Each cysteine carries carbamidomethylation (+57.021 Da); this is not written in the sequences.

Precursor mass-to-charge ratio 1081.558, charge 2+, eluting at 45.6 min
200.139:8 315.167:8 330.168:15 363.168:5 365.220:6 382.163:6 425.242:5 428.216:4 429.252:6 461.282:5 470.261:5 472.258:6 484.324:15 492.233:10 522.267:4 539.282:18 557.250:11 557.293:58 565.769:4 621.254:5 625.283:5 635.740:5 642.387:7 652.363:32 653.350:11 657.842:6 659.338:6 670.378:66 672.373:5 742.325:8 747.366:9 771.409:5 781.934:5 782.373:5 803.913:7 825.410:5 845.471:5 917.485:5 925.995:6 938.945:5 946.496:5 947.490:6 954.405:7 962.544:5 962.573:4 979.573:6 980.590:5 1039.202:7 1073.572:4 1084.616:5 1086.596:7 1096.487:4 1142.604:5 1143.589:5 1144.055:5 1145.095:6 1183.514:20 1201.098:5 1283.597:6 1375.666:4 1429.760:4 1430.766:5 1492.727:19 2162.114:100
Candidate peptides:
  EISLNIPLVSAAM(ox)DTVTESR (90%)
Modified residues: oxidation on M13
Calculated monoisotopic mass: 2161.0936 Da
Intensity explained: 42%
Bonds covered: 7 of 19
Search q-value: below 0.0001
Protein's organism: Caulobacter vibrioides
Residues whose order the peaks leave open: E1-S3, L4-N5, P7-V9, M13-V16, T17-R20
Assigned peaks: b3+ 330.168 | b4-H2O+ 425.242 | y4+ 492.233 | b5-H2O+ 539.282 | b5+ 557.293 | b6-H2O+ 652.363 | b6-NH3+ 653.350 | b6+ 670.378 | y8+ 954.405 | b9-NH3+ 962.544 | b9+ 979.573 | y10+ 1096.487 | y11+ 1183.514 | y14+ 1492.727

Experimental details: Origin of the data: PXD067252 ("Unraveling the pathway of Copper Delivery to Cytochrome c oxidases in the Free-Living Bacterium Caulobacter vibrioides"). Material from Caulobacter vibrioides NA1000 was analysed. Sample conditions: strain: NA1000; material: whole cells. Cleavage enzyme: trypsin. Measured on timsTOF Pro.